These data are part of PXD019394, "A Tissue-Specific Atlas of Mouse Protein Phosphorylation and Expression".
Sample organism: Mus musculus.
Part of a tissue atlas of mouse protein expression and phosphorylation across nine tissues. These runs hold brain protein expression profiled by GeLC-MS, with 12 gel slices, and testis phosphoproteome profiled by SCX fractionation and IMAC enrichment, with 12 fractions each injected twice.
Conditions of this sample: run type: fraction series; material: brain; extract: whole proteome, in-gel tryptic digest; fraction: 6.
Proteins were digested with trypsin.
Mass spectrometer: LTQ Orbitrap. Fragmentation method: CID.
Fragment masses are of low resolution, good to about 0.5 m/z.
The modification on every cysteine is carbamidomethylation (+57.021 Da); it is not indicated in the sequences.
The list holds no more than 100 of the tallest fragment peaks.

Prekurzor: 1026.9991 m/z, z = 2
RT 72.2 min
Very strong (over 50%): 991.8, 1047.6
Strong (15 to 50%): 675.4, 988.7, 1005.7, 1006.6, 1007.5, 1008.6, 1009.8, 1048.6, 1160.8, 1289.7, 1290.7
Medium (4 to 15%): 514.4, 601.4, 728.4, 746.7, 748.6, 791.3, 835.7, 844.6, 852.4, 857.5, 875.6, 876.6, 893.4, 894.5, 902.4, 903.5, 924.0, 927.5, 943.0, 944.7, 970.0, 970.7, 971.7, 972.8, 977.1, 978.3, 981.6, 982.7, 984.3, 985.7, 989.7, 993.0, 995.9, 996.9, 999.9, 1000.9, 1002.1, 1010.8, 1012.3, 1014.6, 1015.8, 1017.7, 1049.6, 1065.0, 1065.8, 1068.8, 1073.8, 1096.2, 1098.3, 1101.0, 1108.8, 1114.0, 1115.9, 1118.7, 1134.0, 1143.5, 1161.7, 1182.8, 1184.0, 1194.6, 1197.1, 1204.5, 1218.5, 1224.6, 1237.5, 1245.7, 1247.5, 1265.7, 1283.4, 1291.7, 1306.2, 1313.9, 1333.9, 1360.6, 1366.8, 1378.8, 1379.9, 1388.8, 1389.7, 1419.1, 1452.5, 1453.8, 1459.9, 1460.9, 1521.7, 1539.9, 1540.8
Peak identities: y4 at 514.4; y5 +S at 601.4; y6 +F at 748.6; y9 +PDS at 1047.6; y10 +L at 1160.8; y11 +E at 1289.7; y12 +V at 1388.8; y13 +A at 1459.9; b8 at 893.4; b9 +L at 1006.6; b14 at 1539.9; b8-H2O at 875.6; b8 iso1 at 894.5; b9 iso1 at 1007.5; y9 iso1 at 1048.6; y10 iso1 at 1161.7; y11 iso1 at 1290.7; y12 iso1 at 1389.7; b14 iso1 at 1540.8
Likeliest peptide: M(+15.99)TLTMAVELPDSFSPELR
Probability: 50%
Alternatives: MTLTM(+15.99)AVELPDSFSPELR, 50%
Protein match: Beta-adrenergic receptor kinase 1 (Grk2, Q99MK8)